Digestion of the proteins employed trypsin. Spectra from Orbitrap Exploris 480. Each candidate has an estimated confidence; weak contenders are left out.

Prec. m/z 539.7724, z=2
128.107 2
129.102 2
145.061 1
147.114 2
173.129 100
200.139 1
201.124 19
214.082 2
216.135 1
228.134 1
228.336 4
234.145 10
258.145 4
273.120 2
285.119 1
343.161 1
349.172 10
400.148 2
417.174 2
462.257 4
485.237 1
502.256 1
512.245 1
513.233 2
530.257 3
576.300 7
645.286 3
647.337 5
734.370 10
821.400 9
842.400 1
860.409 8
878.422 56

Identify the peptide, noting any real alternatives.
SLGSSANIDSK, probability 99%

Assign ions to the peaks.
y1-H2O = 129.102 | int. GS = 145.061 | y1 = 147.114 | a2 = 173.129 | int. NI-CO = 200.139 | b2 = 201.124 | y2-H2O = 216.135 | int. NI = 228.134 | y2 = 234.145 | b3 = 258.145 | int. SAN = 273.120 | int. NID = 343.161 | y3 = 349.172 | y4 = 462.257 | b6-H2O = 485.237 | y5 = 576.300 | y6 = 647.337 | y7 = 734.370 | y8 = 821.400 | y9-H2O = 860.409 | y9 = 878.422

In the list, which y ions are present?
y1, y2, y3, y4, y5, y6, y7, y8 and y9.

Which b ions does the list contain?
b2 and b3.

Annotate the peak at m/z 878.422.
m/z 878.422 is y9: the last 9 residues (GSSANIDSK), charge 1+.